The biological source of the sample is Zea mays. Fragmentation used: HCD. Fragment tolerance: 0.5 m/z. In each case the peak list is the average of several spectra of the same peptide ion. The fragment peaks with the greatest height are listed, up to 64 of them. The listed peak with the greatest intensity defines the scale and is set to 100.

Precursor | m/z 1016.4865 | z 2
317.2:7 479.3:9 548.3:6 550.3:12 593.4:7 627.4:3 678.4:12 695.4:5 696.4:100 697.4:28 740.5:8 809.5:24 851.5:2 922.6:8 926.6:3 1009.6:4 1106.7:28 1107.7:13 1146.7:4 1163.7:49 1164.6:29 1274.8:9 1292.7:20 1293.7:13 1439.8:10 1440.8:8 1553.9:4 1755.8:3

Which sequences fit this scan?
1. YIDSNFEGPSLLPEDHAK - 99%

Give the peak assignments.
696.4 [y6+], 809.5 [y7+], 922.6 [y8+], 1009.6 [y9+], 1106.7 [y10+], 1163.7 [y11+], 1292.7 [y12+], 1439.8 [y13+], 1553.9 [y14+], 1755.8 [y16+], 479.3 [b4+], 593.4 [b5+], 740.5 [b6+], 926.6 [b8+], 678.4 [y6-H2O+], 1146.7 [y11-NH3+], 1274.8 [y12-H2O+], 851.5 [b7-H2O+], 697.4 [y6+ isotope], 1107.7 [y10+ isotope], 1164.6 [y11+ isotope], 1293.7 [y12+ isotope], 1440.8 [y13+ isotope]

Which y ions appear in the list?
y6, y7, y8, y9, y10, y11, y12, y13, y14 and y16.

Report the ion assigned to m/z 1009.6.
m/z 1009.6 represents y9+, namely the last 9 residues (SLLPEDHAK), charge 1+.

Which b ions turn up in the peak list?
b4, b5, b6 and b8.

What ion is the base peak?
The peak at m/z 696.4 is the ion y6+, which here means the last 6 residues (PEDHAK), charge 1+.